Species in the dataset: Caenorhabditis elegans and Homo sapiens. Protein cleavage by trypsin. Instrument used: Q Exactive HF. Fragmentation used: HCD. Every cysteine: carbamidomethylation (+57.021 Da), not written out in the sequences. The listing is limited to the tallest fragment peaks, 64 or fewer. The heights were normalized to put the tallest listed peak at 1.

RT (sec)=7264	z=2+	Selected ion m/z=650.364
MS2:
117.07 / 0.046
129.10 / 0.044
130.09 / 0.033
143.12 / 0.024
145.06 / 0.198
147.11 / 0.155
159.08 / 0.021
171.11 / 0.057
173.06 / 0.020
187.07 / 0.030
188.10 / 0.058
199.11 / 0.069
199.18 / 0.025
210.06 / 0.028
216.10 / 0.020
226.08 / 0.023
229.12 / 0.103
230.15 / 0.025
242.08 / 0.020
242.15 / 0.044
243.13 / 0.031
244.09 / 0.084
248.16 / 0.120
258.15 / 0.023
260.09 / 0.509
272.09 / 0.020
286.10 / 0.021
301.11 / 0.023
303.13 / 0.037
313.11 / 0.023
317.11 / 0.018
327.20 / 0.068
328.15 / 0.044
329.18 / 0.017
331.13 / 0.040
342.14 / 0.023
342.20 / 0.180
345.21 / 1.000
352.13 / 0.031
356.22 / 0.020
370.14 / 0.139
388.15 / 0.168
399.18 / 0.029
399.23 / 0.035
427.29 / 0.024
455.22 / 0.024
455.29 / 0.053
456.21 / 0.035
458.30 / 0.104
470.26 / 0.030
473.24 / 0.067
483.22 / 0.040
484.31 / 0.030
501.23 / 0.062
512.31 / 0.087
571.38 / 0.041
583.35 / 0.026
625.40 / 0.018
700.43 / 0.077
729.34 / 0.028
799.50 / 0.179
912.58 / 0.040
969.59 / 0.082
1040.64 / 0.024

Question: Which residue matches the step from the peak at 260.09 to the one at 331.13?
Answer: Gap of 71.04 observed, consistent with residue mass 71.04 for alanine (A).

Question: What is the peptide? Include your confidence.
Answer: SGDAGIVELIPTK
Match confidence: secure

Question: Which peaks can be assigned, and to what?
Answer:
mz,ion
147.11,y1+
248.16,y2+
345.21,y3+
458.30,y4+
571.38,y5+
700.43,y6+
799.50,y7+
912.58,y8+
969.59,y9+
1040.64,y10+
145.06,b2+
260.09,b3+
331.13,b4+
388.15,b5+
501.23,b6+
729.34,b8+
129.10,y1-H2O+
130.09,y1-NH3+
230.15,y2-H2O+
327.20,y3-H2O+
342.20,y6-NH3++
512.31,y10-NH3++
242.08,b3-H2O+
313.11,b4-H2O+
370.14,b5-H2O+
483.22,b6-H2O+
117.07,a2+
303.13,a4+
473.24,a6+
143.12,internal GI-CO
159.08,internal DA-CO
171.11,internal GI
173.06,internal GD
187.07,internal DA
199.11,internal PT
229.12,internal VE
242.15,internal AGI
243.13,internal EL
244.09,internal GDA
301.11,internal GDAG
356.22,internal ELI
399.23,internal GIVE
455.29,internal IVEL

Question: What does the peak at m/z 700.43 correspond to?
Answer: mz=700.43; ion=y6+; description=the last 6 residues (ELIPTK), charge 1+

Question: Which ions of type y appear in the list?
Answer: y1, y2, y3, y4, y5, y6, y7, y8, y9 and y10.

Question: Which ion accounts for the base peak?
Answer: m/z 345.21 is labelled y3+, which refers to the last 3 residues (PTK), charge 1+.